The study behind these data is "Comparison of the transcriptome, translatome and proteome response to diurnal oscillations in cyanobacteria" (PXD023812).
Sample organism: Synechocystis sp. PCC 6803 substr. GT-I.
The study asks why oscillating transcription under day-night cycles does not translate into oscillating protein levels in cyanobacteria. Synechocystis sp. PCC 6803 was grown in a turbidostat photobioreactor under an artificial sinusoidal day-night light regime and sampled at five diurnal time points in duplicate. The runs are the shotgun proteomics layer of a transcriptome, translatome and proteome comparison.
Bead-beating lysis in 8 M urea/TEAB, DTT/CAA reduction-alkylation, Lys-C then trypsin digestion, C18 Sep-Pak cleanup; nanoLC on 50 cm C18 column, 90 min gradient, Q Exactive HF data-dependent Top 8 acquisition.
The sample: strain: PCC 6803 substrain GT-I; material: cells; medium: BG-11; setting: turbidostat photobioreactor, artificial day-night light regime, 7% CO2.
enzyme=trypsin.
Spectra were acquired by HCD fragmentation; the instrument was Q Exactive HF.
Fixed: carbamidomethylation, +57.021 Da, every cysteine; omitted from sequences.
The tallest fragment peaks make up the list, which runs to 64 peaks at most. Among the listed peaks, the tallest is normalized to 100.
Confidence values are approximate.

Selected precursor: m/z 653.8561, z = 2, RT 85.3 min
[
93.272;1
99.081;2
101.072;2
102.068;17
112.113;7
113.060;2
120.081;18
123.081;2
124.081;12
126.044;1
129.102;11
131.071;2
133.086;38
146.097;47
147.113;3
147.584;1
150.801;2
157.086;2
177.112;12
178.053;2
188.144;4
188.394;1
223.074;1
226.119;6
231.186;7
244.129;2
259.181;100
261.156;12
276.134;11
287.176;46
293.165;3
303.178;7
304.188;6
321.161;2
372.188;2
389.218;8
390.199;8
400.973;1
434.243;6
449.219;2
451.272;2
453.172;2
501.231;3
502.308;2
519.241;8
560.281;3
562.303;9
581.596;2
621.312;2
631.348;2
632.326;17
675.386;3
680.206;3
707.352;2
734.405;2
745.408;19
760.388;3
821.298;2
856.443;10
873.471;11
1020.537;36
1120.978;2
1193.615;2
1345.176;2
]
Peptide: (+26.02)-IFFQILEENK [0.75]; none of these [0.25]
Assignments:
immonium Q 101.072
a1+ 112.113
immonium F 120.081
y1-H2O+ 129.102
y1+ 147.113
y2-NH3+ 244.129
a2+ 259.181
y2+ 261.156
int(FQ) 276.134
b2+ 287.176
y3-H2O+ 372.188
int(FQI) 389.218
y3+ 390.199
b3+ 434.243
y4-H2O+ 501.231
y4+ 519.241
b4+ 562.303
y5+ 632.326
b5+ 675.386
y6+ 745.408
y7-NH3+ 856.443
y7+ 873.471
y8+ 1020.537